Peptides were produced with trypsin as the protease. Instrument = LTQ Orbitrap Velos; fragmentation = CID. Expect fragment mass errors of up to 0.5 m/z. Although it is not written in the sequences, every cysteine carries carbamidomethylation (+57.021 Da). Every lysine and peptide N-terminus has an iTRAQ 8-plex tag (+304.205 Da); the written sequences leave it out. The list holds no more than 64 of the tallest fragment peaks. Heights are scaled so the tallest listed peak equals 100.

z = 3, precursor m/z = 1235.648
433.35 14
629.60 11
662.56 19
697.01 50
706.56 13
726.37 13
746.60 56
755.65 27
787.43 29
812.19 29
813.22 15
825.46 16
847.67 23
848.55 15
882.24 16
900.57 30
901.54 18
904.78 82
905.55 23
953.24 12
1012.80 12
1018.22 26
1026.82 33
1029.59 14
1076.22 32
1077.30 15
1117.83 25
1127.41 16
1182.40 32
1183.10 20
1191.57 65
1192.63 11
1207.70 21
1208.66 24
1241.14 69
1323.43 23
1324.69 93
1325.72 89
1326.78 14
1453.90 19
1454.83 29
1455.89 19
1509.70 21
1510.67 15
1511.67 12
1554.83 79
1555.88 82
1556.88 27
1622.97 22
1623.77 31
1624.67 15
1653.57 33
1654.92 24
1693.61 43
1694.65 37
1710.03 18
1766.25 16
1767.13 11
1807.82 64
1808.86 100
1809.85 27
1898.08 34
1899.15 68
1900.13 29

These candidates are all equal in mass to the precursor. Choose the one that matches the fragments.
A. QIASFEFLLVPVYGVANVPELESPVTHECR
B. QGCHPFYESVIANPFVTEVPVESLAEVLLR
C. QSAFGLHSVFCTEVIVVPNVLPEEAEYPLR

B fits best. The b and y ions that match come to 5 for A, 26 for B and 4 for C.

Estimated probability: 99%
Annotated peaks: b1 at 433.35, y5 at 629.60, b8²⁺ at 662.56, b10²⁺ at 755.65, b4 at 787.43, b11²⁺ at 812.19, b12²⁺ at 847.67, y8 at 900.57, y8 13C at 901.54, b13²⁺ at 904.78, b14²⁺ at 953.24, b15²⁺ at 1026.82, y9 at 1029.59, b16²⁺ at 1076.22, y22²⁺ or b18²⁺ at 1191.57, y11-H2O at 1207.70, y11-NH3 at 1208.66, b8 at 1323.43, y12 at 1324.69, y12 13C at 1325.72, y13 at 1453.90, b10 at 1509.70, b10 13C at 1510.67, y14 at 1554.83, y14 13C at 1555.88, b11 at 1622.97, b12 at 1693.61, b12 13C at 1694.65, b29²⁺ at 1766.25, b13 at 1807.82, y17 at 1898.08